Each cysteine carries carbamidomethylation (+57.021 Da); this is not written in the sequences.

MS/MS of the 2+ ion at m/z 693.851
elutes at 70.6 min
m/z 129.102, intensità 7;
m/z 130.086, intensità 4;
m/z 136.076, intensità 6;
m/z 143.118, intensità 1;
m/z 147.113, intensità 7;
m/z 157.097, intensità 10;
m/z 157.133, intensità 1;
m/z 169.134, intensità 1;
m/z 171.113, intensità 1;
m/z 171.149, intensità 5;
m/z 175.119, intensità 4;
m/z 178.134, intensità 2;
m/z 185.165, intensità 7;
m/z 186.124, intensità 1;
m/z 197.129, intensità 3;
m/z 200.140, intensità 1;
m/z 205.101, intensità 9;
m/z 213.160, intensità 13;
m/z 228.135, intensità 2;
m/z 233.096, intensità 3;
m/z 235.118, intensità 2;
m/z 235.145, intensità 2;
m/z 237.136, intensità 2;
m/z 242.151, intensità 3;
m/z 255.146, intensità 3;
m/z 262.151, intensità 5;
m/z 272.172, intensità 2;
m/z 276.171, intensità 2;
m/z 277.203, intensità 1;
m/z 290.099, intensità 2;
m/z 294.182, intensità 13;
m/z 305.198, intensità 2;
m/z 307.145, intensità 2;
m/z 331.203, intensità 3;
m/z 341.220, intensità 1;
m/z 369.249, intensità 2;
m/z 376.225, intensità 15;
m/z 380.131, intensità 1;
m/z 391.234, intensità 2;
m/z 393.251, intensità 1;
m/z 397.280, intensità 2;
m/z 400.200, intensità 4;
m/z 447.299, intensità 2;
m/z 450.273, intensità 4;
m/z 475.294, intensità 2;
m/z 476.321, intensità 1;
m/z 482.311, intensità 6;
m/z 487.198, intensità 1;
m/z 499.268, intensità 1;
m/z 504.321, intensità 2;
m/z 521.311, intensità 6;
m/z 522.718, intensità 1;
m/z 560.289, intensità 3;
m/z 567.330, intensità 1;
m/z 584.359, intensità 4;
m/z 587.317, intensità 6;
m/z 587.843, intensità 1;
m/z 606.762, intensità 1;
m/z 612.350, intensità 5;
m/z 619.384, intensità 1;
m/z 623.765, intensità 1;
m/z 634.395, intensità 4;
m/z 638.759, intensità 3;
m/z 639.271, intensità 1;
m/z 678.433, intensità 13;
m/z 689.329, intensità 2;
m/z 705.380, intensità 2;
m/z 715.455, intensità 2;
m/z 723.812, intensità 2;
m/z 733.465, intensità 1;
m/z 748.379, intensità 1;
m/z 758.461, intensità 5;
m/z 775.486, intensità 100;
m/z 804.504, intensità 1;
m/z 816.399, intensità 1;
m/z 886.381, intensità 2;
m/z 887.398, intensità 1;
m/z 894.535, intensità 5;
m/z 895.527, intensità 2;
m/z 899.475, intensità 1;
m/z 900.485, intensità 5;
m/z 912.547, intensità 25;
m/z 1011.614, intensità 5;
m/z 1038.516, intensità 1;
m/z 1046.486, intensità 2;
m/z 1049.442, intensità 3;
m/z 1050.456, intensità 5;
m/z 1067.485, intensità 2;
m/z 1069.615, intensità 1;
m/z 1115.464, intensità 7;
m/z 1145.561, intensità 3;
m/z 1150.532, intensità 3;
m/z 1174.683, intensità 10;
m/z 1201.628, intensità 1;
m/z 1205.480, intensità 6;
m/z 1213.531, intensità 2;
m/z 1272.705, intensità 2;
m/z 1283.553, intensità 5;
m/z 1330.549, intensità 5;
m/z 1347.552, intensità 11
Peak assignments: 147.113 = y(1) +K, 307.145 = y(2) +C, 560.289 = y(5) +GPV, 689.329 = y(6) +E, 1046.486 = y(9) +DEI, 1145.561 = y(10) +V, 242.151 = b(2) +QL, 341.220 = b(3) +V, 129.102 = y(1)-H2O, 130.086 = y(1)-NH3
Call: QLVDEIEGPVCK
ID confidence: 0.90
Modifications: only the fixed ones | Chemical formula: C59H99N15O21S | Calculated mass: 1385.6861 Da | Bond coverage: 6 of 11

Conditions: The sample: organism: Cuerna striata; material: spermatostyles (pooled from several males); extract: SDS-PAGE gel slice, in-gel tryptic digest; fraction: gel slice 3. Enzyme used for proteolysis: trypsin. Instrument = Orbitrap Fusion Lumos.